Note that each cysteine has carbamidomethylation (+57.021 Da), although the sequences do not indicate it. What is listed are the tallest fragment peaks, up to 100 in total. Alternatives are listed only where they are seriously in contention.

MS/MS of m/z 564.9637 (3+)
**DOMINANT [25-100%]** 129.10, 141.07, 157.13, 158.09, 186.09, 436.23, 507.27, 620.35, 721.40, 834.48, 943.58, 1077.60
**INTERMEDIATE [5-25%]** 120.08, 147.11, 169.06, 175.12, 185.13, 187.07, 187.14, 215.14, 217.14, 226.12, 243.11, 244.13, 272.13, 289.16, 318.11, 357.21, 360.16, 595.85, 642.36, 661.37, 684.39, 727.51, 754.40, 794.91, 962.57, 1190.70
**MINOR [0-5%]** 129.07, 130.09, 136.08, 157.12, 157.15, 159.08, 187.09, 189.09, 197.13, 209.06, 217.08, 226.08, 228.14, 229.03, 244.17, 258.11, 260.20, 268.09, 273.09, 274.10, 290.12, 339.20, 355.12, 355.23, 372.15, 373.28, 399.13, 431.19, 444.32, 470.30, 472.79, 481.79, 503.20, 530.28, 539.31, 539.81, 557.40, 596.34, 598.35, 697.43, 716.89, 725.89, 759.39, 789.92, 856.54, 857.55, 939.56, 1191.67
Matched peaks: 175.12 (y1 +R), 289.16 (y2 +N), 436.23 (y3 +F), 507.27 (y4 +A), 620.35 (y5 +L), 721.40 (y6 +T), 834.48 (y7 +L), 962.57 (y8 +K), 481.79 (y8^2), 1077.60 (y9 +D), 539.31 (y9^2), 1190.70 (y10 +I), 595.85 (y10^2), 661.37 (y11^2 +M), 725.89 (y12^2 +E), 754.40 (y13^2 +G), 789.92 (y14^2 +A), 186.09 (b2 +NA), 243.11 (b3 +G), 372.15 (b4 +E), 503.20 (b5 +M), 272.13 (y2-NH3), 472.79 (y8-H2O^2), 716.89 (y12-H2O^2), 169.06 (b2-NH3), 226.08 (b3-NH3), 355.12 (b4-NH3), 158.09 (a2), 129.07 (internal-AG), 157.13 (internal-LA-CO), 159.08 (internal-GE-CO), 185.13 (internal-LA), 187.07 (internal-GE), 187.14 (internal-LT-CO), 197.13 (internal-LT-H2O), 215.14 (internal-LT), 244.13 (internal-DK), 258.11 (internal-AGE), 318.11 (internal-GEM), 357.21 (internal-IDK), 360.16 (internal-MID), 431.19 (internal-GEMI), 470.30 (internal-IDKL), 120.08 (immonium F), 539.81 (y9^2 13C)
Call: NAGEMIDKLTLAFNR
Conf.: 99%
Also possible: n/a
Mods: none
Precursor mass error: +1.6 ppm
Explained intensity: 75%
Cleavages seen: 14 of 14
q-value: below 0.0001
Protein's organism: Caenorhabditis elegans
Order taken from the database: none

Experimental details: Sample source (organism): Caenorhabditis elegans. Sample conditions: material: whole animals, neuronal proteins labelled by TurboID; genotype: pan-neuronal pkc-1(A160E) gain of function; pan-neuronal TurboID; time: young adult; extract: streptavidin-enriched proteins, total peptides. Peptides were produced with trypsin as the protease. Spectra were recorded on Q Exactive HF using HCD fragmentation.